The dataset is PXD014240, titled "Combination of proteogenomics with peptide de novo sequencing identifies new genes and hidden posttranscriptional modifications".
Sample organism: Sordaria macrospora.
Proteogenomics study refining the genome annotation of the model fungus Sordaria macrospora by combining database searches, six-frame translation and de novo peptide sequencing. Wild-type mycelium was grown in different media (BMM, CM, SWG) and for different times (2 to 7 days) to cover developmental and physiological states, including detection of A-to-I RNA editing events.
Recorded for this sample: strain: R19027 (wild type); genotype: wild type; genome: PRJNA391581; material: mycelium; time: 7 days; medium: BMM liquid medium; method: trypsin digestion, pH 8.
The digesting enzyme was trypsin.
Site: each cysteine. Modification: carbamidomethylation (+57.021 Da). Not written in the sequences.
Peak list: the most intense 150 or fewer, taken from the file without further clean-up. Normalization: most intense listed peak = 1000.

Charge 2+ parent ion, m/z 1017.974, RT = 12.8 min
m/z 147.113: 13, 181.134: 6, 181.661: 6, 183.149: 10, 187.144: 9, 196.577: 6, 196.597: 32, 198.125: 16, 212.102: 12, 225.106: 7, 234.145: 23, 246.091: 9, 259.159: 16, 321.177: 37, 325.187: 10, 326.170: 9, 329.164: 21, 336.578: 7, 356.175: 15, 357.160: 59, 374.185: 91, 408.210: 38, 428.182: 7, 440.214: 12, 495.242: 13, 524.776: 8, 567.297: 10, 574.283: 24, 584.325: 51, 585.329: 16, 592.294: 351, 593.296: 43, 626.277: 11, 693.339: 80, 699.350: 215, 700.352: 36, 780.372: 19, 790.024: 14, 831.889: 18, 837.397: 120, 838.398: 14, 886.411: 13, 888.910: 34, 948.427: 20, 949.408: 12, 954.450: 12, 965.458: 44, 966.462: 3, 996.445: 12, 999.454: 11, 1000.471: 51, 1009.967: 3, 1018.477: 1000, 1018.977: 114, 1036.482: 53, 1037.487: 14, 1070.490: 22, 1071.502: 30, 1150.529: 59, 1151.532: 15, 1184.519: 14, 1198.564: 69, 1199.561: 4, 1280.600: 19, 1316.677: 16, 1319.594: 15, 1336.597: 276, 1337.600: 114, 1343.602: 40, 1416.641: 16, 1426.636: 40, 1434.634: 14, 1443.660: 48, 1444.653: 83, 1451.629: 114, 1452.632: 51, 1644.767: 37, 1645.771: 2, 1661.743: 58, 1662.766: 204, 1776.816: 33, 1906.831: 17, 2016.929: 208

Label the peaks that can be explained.
147.113,y1
212.102,internal NP
234.145,y2
246.091,internal MN
321.177,y3
325.187,internal NPI
326.170,internal PID
356.175,b3-H2O
357.160,b3-NH3
374.185,b3
408.210,y4
440.214,internal NPID
495.242,y5
567.297,b5-NH3
574.283,y6-H2O
584.325,b5
585.329,b5 13C
592.294,y6
593.296,y6 13C
626.277,internal PIDGEN
693.339,y7
699.350,b6
700.352,b6 13C
780.372,y8
837.397,y9
838.398,y9 13C
948.427,y10-NH3
965.458,y10
966.462,y10 13C
999.454,b9
1036.482,y11
1037.487,y11 13C
1070.490,b10
1150.529,y12
1151.532,y12 13C
1198.564,b11
1199.561,b11 13C
1319.594,y14-NH3
1336.597,y14
1337.600,y14 13C
1426.636,b14-NH3
1443.660,b14
1444.653,b14 13C
1451.629,y15
1452.632,y15 13C
1661.743,y17
1906.831,y19

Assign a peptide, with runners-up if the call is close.
KMNPIDGENAQGSTPSSSSK - 0.99

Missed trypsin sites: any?
1 left uncut: after K1.